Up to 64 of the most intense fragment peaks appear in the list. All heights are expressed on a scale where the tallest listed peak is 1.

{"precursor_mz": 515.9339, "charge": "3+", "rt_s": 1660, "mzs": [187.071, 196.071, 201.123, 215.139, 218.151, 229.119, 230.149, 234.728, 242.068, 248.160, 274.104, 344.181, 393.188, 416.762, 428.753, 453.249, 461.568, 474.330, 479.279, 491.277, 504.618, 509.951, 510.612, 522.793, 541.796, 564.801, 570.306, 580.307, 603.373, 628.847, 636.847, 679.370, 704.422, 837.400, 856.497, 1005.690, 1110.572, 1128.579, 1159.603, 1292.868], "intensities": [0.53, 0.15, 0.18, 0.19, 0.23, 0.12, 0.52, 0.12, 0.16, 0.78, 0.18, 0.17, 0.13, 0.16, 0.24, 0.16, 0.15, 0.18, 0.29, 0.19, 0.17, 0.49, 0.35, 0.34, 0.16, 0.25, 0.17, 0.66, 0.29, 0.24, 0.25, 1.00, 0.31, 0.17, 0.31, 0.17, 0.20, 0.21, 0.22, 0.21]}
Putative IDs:
1. DASLDSTGQGRPLTK [almost certain, 99%]
Modified residues: none | Elemental formula: C63H108N20O25 | Theoretical neutral mass: 1544.7794 Da | Error: +0.3 ppm | Matched intensity: 39% | Bond coverage: 7 of 14 | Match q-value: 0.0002 | From protein: Calcineurin-like phosphoesterase domain-containing protein (CT0725, Q8KEG4) | Position in protein: 430-444 | Residues whose order the peaks leave open: D1-A2, G8-L13, T14-K15
Fragment ions:
187.071  b2
230.149  y2-H2O
248.160  y2
274.104  b3
428.753  y8++
479.279  y9++
522.793  y10++
580.307  y11++
636.847  y12++
856.497  y8
1159.603  y11

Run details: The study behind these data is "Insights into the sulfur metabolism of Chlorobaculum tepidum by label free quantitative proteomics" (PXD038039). Sample organism: Chlorobaculum tepidum TLS. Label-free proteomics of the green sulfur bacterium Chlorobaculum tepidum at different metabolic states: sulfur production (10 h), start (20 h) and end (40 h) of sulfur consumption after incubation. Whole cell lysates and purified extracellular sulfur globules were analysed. Experimental condition: material: extracellular sulfur globules; time: 40 hours post incubation. Protease: trypsin. Fragmentation was done with HCD.